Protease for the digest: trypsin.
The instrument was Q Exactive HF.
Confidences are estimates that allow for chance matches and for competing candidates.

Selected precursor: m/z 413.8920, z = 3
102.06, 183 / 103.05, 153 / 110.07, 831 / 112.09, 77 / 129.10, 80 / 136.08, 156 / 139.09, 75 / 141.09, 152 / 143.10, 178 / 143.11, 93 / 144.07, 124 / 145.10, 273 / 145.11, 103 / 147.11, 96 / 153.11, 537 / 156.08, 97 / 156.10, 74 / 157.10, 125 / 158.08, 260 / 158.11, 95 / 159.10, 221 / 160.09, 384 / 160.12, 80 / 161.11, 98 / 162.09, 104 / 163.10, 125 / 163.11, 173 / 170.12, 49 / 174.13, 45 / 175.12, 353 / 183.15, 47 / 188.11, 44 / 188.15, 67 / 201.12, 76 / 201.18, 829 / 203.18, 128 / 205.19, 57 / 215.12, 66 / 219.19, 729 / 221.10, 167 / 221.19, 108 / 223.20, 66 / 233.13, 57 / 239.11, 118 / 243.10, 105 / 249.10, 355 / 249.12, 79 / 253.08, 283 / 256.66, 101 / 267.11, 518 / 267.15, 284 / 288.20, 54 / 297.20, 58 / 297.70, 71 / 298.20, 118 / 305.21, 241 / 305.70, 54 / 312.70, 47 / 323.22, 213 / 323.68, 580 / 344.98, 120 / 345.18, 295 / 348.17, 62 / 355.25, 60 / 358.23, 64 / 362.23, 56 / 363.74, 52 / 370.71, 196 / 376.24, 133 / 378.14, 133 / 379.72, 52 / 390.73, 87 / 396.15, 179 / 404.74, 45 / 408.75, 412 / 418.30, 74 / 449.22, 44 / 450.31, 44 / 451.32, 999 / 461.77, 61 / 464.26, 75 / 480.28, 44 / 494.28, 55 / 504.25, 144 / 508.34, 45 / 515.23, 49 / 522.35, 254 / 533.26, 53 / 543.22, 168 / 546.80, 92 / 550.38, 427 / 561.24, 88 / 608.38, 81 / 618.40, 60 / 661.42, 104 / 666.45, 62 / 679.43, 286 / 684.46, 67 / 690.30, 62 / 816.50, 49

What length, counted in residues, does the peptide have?
Number of residues: 7.

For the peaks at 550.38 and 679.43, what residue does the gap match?
Observed difference: 129.05. Matching residue: glutamate (E). Residue mass: 129.04.

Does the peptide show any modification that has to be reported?
Yes, the peptide bears an iTRAQ 8-plex tag on K7.

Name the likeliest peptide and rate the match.
#1 FFEHEVK[iTRAQ8plex], probability 98%

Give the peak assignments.
ion	m/z
Imm-E	102.06
Imm-H	110.07
a2	267.15
intact tag	305.21
internal-EHE-H2O	378.14
internal-EHE	396.15
y4²⁺	408.75
y1	451.32
y5-H2O²⁺	464.26
internal-FEHE	543.22
y6²⁺	546.80
y2	550.38
b4	561.24
y3-H2O	661.42
y3	679.43
b5	690.30
y4	816.50

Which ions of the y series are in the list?
y1, y2, y3, y4 and y6.